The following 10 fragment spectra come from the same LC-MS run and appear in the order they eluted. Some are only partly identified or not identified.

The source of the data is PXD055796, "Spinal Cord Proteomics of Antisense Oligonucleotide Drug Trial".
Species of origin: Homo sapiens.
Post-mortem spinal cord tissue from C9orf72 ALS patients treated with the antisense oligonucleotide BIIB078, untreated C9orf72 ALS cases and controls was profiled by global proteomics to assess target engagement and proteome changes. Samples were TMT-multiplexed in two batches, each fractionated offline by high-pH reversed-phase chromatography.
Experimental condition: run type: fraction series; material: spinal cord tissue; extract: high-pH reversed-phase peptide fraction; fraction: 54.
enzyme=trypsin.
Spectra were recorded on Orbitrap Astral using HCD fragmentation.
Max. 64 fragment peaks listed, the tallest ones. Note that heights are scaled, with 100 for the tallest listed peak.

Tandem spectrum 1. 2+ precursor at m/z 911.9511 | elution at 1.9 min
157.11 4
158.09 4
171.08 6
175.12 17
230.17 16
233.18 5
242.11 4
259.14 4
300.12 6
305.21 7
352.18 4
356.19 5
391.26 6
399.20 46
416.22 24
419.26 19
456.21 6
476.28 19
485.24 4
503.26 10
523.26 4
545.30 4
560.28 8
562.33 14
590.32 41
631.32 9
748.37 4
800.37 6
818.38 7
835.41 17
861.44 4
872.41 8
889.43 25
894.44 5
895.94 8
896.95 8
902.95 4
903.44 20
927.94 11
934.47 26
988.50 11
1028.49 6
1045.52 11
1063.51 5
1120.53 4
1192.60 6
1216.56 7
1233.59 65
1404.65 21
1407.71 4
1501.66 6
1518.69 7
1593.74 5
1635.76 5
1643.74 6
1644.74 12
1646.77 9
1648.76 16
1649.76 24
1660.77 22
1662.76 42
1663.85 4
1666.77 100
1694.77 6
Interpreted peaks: y1-18 = 157.11 | y1-17 = 158.09 | P[+15.9949]G internal = 171.08 | y1 = 175.12 | P[+15.9949]GA internal = 242.11 | P[+15.9949]GE internal = 300.12 | whole tag = 305.21 | a1 = 391.26 | y4-17 = 399.20 | y4 = 416.22 | b1 = 419.26 | P[+15.9949]GEVG internal = 456.21 | b2 = 476.28 | y5-18 = 485.24 | y5 = 503.26 | y11-18^2 = 523.26 | y6 = 560.28 | a3 = 562.33 | b3 = 590.32 | y7 = 631.32 | y9-17 = 818.38 | y9 = 835.41 | a6 = 861.44 | b6-17 = 872.41 | b6 = 889.43 | precursor-18^2 = 902.95 | precursor-17^2 = 903.44 | y10 = 934.47 | b7 = 988.50 | b8-17 = 1028.49 | b8 = 1045.52 | y11 = 1063.51 | y12 = 1120.53 | b9 = 1192.60 | y13-17 = 1216.56 | y13 = 1233.59 | y15 = 1404.65 | b15 = 1648.76 | b15 isotope = 1649.76
Possible sequences:
1. [+304.2071]-NGNP[+15.9949]GEVGFAGSP[+15.9949]GAR (favoured, 75%)

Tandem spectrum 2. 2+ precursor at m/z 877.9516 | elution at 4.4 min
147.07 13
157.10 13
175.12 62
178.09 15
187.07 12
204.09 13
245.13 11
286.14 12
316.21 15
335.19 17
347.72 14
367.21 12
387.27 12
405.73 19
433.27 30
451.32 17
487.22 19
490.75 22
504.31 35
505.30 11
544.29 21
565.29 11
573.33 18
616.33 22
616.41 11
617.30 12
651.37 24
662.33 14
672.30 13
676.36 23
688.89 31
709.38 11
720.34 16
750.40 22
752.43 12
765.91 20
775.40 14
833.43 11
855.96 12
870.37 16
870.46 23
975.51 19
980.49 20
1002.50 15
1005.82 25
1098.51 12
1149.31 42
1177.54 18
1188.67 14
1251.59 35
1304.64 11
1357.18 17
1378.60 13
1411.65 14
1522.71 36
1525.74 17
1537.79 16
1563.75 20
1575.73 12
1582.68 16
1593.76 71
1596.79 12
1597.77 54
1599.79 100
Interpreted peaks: y1 = 175.12 | b1 = 433.27 | y4-17 = 487.22 | b2 = 504.31 | b3 = 651.37 | y7 = 775.40 | b6 = 980.49 | y11 = 1251.59 | b12-17 = 1563.75
Possible sequences:
1. [+304.2071]-QAFEAELSANQSR (secure, 99%)
Modified residues: a TMTpro tag on the N-terminus
Error: -1.9 ppm
Intensity explained: 19%
Protein match: Spectrin alpha chain, non-erythrocytic 1 (SPTAN1, Q13813)
Residues: 615-627

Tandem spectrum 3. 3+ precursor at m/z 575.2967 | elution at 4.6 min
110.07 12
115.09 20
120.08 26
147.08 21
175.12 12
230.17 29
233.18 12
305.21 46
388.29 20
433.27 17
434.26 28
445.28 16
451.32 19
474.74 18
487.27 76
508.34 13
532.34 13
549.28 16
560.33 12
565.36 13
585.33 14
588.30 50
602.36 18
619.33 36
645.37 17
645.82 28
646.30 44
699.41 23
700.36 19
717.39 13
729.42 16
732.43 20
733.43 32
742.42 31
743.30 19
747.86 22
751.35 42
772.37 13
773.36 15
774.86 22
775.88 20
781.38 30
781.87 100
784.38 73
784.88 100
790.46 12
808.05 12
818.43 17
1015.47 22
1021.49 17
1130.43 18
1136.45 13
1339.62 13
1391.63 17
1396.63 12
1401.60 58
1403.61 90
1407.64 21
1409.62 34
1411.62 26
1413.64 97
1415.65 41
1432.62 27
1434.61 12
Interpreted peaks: nothing assigned
Possible sequences: no confident match

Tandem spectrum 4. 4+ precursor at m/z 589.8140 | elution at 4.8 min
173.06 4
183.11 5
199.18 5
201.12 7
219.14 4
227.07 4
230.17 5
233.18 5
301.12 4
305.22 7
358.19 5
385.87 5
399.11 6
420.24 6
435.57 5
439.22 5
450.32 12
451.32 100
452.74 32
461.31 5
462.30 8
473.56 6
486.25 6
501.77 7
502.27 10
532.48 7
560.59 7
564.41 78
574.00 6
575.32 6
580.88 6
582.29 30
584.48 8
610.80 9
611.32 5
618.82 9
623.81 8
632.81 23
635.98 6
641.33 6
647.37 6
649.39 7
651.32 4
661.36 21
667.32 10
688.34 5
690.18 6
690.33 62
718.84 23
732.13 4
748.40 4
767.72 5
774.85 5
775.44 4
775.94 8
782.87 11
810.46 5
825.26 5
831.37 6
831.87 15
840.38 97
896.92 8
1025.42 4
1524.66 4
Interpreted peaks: N[+0.9840]G internal = 173.06 | N[+0.9840]GQ internal = 301.12 | b1 = 420.24 | y1 = 451.32 | b5^2 = 452.74 | b6^2 = 502.27 | y2 = 564.41 | b7^2 = 582.29 | b8-18^2 = 623.81 | b8^2 = 632.81 | b9^2 = 690.33 | b10^2 = 718.84 | b11^2 = 782.87 | b12-18^2 = 831.37 | b12-17^2 = 831.87 | b12^2 = 840.38 | b13^2 = 896.92
Possible sequences:
1. [+304.2071]-DRVNDVC[+57.0215]TN[+0.9840]GQDLIK[+304.2071] (secure, 99%)
Modified residues: a TMTpro tag on the N-terminus, carbamidomethylation on C7, deamidation on N9 and a TMTpro tag on K15
Error: -3.4 ppm
Intensity explained: 64%
Protein match: Spectrin alpha chain, non-erythrocytic 1 (SPTAN1, Q13813)
Residues: 1924-1938

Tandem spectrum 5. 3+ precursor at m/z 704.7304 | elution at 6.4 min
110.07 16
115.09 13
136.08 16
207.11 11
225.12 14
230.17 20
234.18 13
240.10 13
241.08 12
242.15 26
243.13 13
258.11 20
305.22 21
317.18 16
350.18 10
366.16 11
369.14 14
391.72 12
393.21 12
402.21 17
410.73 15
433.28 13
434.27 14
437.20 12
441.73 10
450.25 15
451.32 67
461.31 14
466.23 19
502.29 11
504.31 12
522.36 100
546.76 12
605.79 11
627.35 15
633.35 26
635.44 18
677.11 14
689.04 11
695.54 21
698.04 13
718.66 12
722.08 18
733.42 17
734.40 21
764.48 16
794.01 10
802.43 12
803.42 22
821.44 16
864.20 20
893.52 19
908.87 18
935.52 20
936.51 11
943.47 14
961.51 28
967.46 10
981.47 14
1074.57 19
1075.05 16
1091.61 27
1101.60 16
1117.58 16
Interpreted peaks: whole tag = 305.22 | b1 = 433.28 | y1 = 451.32 | b2 = 504.31 | y2 = 522.36 | b3 = 633.35 | y3 = 635.44 | b4 = 734.40 | y4 = 764.48 | b5-18 = 803.42 | b5 = 821.44 | y5 = 893.52
Possible sequences:
1. [+304.2071]-QAETSRLQ[+0.9840]EELAK[+304.2071] (probable, 85%)
2. [+304.2071]-QAETSRLQEELAK[+304.2071] via the M+1 peak (outside chance, 5%)
Modified residues: a TMTpro tag on the N-terminus, deamidation on Q8 and a TMTpro tag on K13
Error: -1.2 ppm
Intensity explained: 31%
Protein match: GRIP1-associated protein 1 (GRIPAP1, Q4V328)
Residues: 218-230

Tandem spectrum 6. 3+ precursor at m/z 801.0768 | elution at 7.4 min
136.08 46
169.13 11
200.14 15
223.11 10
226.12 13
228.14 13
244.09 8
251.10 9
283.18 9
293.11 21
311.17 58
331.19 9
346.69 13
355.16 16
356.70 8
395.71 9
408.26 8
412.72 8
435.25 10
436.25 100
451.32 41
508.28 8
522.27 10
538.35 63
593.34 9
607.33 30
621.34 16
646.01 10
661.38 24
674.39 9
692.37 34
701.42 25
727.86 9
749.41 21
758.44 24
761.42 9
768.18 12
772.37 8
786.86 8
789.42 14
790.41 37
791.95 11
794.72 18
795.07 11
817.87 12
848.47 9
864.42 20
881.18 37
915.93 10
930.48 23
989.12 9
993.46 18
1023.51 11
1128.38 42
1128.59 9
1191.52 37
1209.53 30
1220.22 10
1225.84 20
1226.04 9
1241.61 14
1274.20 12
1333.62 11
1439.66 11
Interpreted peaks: imm(Y) = 136.08 | PVN internal = 311.17 | PQE internal = 355.16 | a1 = 408.26 | b1 = 436.25 | y1 = 451.32 | y2 = 538.35 | b3 = 661.38 | y3 = 701.42 | y4 = 758.44 | b4 = 790.41 | precursor-18^3 = 795.07 | y6 = 930.48
Possible sequences:
1. [+304.2071]-MPQEPVNIEEGDGYSK[+304.2071] (secure, 99%)
Modified residues: a TMTpro tag on the N-terminus and a TMTpro tag on K16
Error: -1.8 ppm
Intensity explained: 39%
Protein match: Ankyrin-2 (ANK2, Q01484)
Residues: 3923-3938

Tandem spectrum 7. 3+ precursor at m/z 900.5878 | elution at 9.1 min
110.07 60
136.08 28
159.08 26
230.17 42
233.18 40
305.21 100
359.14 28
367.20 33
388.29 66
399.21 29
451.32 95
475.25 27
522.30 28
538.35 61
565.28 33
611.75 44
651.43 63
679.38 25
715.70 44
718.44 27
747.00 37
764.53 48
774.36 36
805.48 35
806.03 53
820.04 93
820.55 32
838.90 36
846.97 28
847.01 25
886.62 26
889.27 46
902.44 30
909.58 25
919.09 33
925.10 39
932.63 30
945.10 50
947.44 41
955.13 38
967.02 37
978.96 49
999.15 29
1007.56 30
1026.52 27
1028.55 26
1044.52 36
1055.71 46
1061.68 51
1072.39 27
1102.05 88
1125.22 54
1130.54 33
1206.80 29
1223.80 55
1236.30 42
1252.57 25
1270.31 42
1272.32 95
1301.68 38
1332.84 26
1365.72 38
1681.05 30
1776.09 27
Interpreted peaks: whole tag = 305.21 | y1 = 451.32 | y2 = 538.35 | y3 = 651.43 | y4 = 764.53 | b7^2 = 820.04 | b9^2 = 919.09 | y7 = 1061.68 | b13^2 = 1125.22 | y11-17 = 1776.09
Possible sequences:
1. [+304.2071]-K[+304.2071]LGN[+0.9840]LAK[+304.2071]PTVIISK[+304.2071] (uncertain, 50%)

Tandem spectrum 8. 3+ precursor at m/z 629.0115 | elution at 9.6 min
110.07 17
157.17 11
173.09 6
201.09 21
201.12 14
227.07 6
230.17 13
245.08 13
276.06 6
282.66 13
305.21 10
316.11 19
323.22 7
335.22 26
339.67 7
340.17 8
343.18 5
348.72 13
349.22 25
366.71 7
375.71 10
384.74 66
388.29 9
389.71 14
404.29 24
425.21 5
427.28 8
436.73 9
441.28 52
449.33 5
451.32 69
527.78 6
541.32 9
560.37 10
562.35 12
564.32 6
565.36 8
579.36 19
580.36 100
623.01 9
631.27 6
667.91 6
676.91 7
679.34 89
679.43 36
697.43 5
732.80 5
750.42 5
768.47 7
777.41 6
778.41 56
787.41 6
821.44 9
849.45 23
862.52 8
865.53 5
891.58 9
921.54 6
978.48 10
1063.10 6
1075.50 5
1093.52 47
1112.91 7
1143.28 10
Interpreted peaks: AE-28 internal = 173.09 | AE internal = 201.09 | ED-18 internal = 227.07 | ED internal = 245.08 | C[+57.0215]D internal = 276.06 | whole tag = 305.21 | AED internal = 316.11 | b1 = 404.29 | y1 = 451.32 | y2-18 = 562.35 | b2 = 564.32 | y2 = 580.36 | precursor-18^3 = 623.01 | b3 = 679.34 | y3 = 679.43 | b4 = 778.41 | b5 = 849.45 | b6 = 978.48 | b7-18 = 1075.50 | b7 = 1093.52
Possible sequences:
1. [+304.2071]-VC[+57.0215]DVAEDLVEK[+304.2071] (secure, 99%)
Modified residues: a TMTpro tag on the N-terminus, carbamidomethylation on C2 and a TMTpro tag on K11
Error: -1.7 ppm
Intensity explained: 53%
Protein match: Glia maturation factor beta (GMFB, P60983)
Residues: 7-17

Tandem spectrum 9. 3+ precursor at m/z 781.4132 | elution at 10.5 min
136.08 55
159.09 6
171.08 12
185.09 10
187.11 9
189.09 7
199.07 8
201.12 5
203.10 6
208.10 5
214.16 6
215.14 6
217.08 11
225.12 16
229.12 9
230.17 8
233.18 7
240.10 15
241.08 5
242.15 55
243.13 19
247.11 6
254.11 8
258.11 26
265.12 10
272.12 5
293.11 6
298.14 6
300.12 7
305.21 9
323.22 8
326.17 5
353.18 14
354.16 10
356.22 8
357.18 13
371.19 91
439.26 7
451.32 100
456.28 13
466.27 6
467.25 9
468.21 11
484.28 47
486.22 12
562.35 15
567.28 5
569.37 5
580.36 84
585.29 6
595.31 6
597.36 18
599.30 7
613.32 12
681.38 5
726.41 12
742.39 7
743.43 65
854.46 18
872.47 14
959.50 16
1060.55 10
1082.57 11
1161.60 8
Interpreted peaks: imm(Y) = 136.08 | TS-18 internal = 171.08 | TT-18 internal = 185.09 | TS internal = 189.09 | SE-18 internal = 199.07 | VT internal = 201.12 | TT internal = 203.10 | a2 = 214.16 | EI-28 internal = 215.14 | SE internal = 217.08 | b2-17 = 225.12 | LD internal = 229.12 | QE-18 internal = 240.10 | b2 = 242.15 | EI internal = 243.13 | QE internal = 258.11 | EY-28 internal = 265.12 | EY internal = 293.11 | whole tag = 305.21 | b3-18 = 353.18 | b3-17 = 354.16 | EII internal = 356.22 | QLD internal = 357.18 | b3 = 371.19 | y1 = 451.32 | a4 = 456.28 | b4-18 = 466.27 | b4-17 = 467.25 | b4 = 484.28 | EQLD internal = 486.22 | y2-18 = 562.35 | a5 = 569.37 | y2 = 580.36 | b5 = 597.36 | b6 = 726.41 | y3 = 743.43 | b7 = 854.46 | y4 = 872.47 | y5 = 959.50 | y6 = 1060.55 | b9 = 1082.57 | y7 = 1161.60
Possible sequences:
1. IQEIIEQLDVTTSEYEK[+304.2071] (secure, 99%)
Modified residues: a TMTpro tag on K17
Error: -2.0 ppm
Intensity explained: 85%
Protein match: 60 kDa heat shock protein, mitochondrial (HSPD1, P10809)
Residues: 371-387

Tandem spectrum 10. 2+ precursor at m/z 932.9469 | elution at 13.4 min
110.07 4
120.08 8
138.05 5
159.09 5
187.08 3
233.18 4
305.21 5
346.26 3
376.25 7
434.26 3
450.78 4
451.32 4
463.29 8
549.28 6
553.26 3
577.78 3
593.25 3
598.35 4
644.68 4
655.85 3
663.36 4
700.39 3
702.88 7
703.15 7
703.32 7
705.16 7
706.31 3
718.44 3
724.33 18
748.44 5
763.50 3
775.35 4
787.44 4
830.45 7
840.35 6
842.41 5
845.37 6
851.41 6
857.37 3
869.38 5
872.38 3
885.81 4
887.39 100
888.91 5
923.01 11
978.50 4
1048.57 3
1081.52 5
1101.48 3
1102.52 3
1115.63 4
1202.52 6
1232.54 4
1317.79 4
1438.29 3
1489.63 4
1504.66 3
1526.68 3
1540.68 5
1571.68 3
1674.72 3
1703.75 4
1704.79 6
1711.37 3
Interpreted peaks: nothing assigned
Possible sequences: not identified